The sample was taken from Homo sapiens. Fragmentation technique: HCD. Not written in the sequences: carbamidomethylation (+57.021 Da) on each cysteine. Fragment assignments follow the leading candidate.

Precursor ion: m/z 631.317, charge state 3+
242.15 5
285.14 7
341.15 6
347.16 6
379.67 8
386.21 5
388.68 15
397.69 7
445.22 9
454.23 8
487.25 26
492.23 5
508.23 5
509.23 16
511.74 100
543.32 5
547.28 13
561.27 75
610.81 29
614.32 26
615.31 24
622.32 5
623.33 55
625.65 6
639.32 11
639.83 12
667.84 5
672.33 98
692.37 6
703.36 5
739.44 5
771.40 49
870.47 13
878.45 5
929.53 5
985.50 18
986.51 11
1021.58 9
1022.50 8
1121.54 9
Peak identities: y4 = 487.25; y6 +GA = 615.31; y7 +G = 672.33; y8 +V = 771.40; y8^2 = 386.21; y9 +V = 870.47; y10 +D = 985.50; y14^2 = 692.37; b2 +HF = 285.14; b4 +SH = 509.23; b6^2 +PS = 347.16; b7^2 +T = 397.69; b8^2 +I = 454.23; b9^2 +D = 511.74; b10 +V = 1121.54; b10^2 = 561.27; b11^2 +V = 610.81; b12^2 +G = 639.32; b13^2 +G = 667.84; b14^2 +A = 703.36; b7-18^2 = 388.68; b8-18^2 = 445.22; int PQD = 341.15; b12^2 13C = 639.83
Match: HFSHPSTIDVVGGAPQDK
Est. probability: 0.99
Mods: none
Elemental formula: C83H126N24O27
Matched intensity: 76%
Bonds covered: 11 of 17
Protein: Integrin alpha-9 (ITGA9, Q13797)
Position in protein: 255-272
Measured neutral mass: 1890.929 Da
Stretches of unproven order: H1-F2, S3-H4, P5-S6, P15-K18